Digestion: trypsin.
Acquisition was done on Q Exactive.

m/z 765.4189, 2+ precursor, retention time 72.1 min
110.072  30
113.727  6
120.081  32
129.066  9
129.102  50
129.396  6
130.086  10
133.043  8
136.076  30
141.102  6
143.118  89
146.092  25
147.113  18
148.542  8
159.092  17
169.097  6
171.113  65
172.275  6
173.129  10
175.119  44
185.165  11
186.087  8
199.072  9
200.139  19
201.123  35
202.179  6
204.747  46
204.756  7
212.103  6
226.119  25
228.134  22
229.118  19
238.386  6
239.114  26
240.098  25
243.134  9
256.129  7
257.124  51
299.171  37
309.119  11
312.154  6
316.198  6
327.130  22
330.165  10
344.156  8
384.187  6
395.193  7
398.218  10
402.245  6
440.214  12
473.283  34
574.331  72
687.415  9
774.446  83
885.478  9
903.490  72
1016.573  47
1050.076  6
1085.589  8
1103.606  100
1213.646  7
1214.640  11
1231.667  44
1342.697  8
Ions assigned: 143.118: a(2), 171.113: b(2), 173.129: SL-CO internal, 175.119: y(1), 186.087: AN internal, 200.139: VQ-CO internal, 201.123: SL internal, 228.134: VQ internal, 243.134: LE internal, 257.124: QQ internal, 299.171: b(3), 312.154: SLE-H2O internal, 330.165: SLE internal, 344.156: QQS internal, 402.245: y(3), 473.283: y(4), 574.331: y(5), 687.415: y(6), 774.446: y(7), 885.478: y(8)-H2O, 903.490: y(8), 1016.573: y(9), 1085.589: y(10)-H2O, 1103.606: y(10), 1213.646: y(11)-H2O, 1214.640: y(11)-NH3, 1231.667: y(11), 1342.697: y(12)-NH3
Candidate peptides:
- AVQQSLESITANIR, 99%
Molecular formula: C64H112N20O23 | Monoisotopic mass: 1528.8209 Da | Precursor mass error: +1.5 ppm | Share of listed intensity explained: 63% | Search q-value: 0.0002 | Observed mass: 1528.823 Da | Stretches of unproven order: A1-V2, N12-I13